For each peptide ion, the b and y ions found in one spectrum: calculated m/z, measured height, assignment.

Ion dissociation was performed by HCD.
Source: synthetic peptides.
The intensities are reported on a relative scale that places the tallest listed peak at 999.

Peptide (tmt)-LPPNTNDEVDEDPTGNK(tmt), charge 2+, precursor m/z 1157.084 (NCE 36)
343.254	480 (b1)
376.276	120 (y1)
440.307	40 (b2)
490.319	60 (y2)
547.340	90 (y3)
648.388	20 (y4)
745.441	939 (y5)
860.468	80 (y6)
937.434	30 (y15²⁺)
981.520	60 (b7)
985.961	999 (y16²⁺)
989.510	100 (y7)
1104.537	100 (y8)
1203.605	30 (y9)
1332.648	80 (y10)
1447.675	20 (y11)
1568.728	110 (b12)
1970.914	80 (y16)

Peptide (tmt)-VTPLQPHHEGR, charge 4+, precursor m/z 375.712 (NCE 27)
175.119	70 (y1)
232.140	140 (y2)
244.789	60 (y6³⁺)
249.625	100 (y4²⁺)
318.154	470 (y5²⁺)
329.239	360 (b1)
357.521	130 (y9³⁺)
361.183	150 (y3)
366.680	699 (y6²⁺)
430.286	999 (b2)
430.710	40 (y7²⁺)
487.252	90 (y8²⁺)
498.242	430 (y4)
535.778	100 (y9²⁺)
635.301	150 (y5)
640.423	200 (b4)
732.354	190 (y6)

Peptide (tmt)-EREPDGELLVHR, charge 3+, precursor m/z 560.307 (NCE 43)
175.119	999 (y1)
206.127	20 (y3²⁺)
258.161	310 (b2²⁺)
312.178	180 (y2)
322.682	140 (b3²⁺)
359.213	120 (b1)
371.208	60 (b4²⁺)
411.246	220 (y3)
412.243	50 (y7²⁺)
428.722	659 (b5²⁺)
457.232	50 (b6²⁺)
515.314	30 (b2)
521.754	450 (b7²⁺)
524.330	250 (y4)
578.296	310 (b8²⁺)
634.838	230 (b9²⁺)
637.414	170 (y5)
644.357	40 (b3)
684.372	50 (b10²⁺)
766.457	30 (y6)
823.478	360 (y7)
856.436	70 (b5)
938.505	60 (y8)
1035.558	90 (y9)
1042.500	80 (b7)
1155.584	50 (b8)

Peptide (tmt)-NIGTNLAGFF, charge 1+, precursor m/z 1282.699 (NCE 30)
344.213	599 (b1)
457.297	539 (b2)
514.319	300 (b3)
615.366	340 (b4)
729.409	999 (b5)
842.493	909 (b6)
913.530	719 (b7)
970.552	539 (b8)
1117.620	350 (b9)

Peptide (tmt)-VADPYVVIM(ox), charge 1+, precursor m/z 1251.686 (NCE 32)
166.053	10 (y1)
279.137	20 (y2)
329.239	80 (b1)
400.276	80 (b2)
515.303	999 (b3)
612.355	40 (b4)
737.390	10 (y6)
775.419	190 (b5)
874.487	250 (b6)
973.556	190 (b7)
1086.640	60 (b8)

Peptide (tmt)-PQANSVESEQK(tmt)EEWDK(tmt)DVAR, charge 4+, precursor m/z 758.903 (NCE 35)
175.119	833 (y1)
246.156	166 (y2)
273.175	83 (y5³⁺)
345.224	999 (y3)
409.258	500 (y5²⁺)
455.282	333 (b2)
460.251	83 (y4)
526.319	250 (b3)
559.811	250 (y7²⁺)
621.344	83 (y11³⁺)
624.333	166 (y8²⁺)
640.362	333 (b4)
688.854	83 (y9²⁺)
693.369	83 (y13³⁺)
727.394	666 (b5)
817.509	250 (y5)
826.462	250 (b6)
867.483	166 (y10²⁺)
893.473	166 (b12²⁺)
896.796	166 (b17³⁺)
931.512	83 (y11²⁺)
953.497	250 (b19³⁺)
955.505	250 (b7)
1039.550	83 (y13²⁺)
1042.537	83 (b8)
1108.547	166 (b15²⁺)
1171.579	83 (b9)
1247.658	83 (y8)
1289.661	83 (y18²⁺)
1353.690	83 (y19²⁺)

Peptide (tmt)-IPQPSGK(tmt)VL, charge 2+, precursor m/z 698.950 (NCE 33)
231.170	30 (y2)
343.254	999 (b1)
415.271	60 (y6²⁺)
440.307	10 (b2)
527.827	90 (y8²⁺)
568.366	60 (b3)
583.869	30 (b7²⁺)
633.403	40 (b8²⁺)
645.450	20 (y4)
732.482	10 (y5)
829.534	200 (y6)
1054.646	340 (y8)

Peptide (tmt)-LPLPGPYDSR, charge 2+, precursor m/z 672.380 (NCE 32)
175.119	60 (y1)
262.151	919 (y2)
343.254	849 (b1)
377.178	10 (y3)
396.188	50 (y7²⁺)
440.307	50 (b2)
553.391	300 (b3)
637.294	20 (y5)
694.315	20 (y6)
707.465	70 (b5)
791.368	230 (y7)
904.452	20 (y8)
967.581	30 (b7)
1001.505	999 (y9)
1082.608	310 (b8)
1169.640	20 (b9)

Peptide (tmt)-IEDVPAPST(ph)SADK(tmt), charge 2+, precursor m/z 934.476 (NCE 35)
343.254	140 (b1)
376.276	420 (y1)
472.297	110 (b2)
491.303	60 (y2)
562.340	50 (y3)
587.324	999 (b3)
649.372	150 (y4)
686.392	490 (b4)
783.445	70 (b5)
854.482	200 (b6)
1014.471	50 (y7)
1038.567	20 (b8)
1182.561	60 (y9)
1281.629	20 (y10)

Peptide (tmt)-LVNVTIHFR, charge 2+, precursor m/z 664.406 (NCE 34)
175.119	999 (y1)
322.187	120 (y2)
343.254	609 (b1)
442.323	300 (b2)
459.246	150 (y3)
503.816	360 (b7²⁺)
556.366	220 (b3)
577.350	110 (b8²⁺)
655.434	330 (b4)
673.378	120 (y5)
756.482	330 (b5)
772.446	110 (y6)
869.566	460 (b6)
886.489	380 (y7)
985.558	609 (y8)
1006.625	190 (b7)

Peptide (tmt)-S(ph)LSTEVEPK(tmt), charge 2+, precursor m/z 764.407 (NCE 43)
376.276	250 (y1)
397.169	100 (b1)
473.328	999 (y2)
602.371	60 (y3)
830.482	20 (y5)
931.530	10 (y6)
1018.562	10 (y7)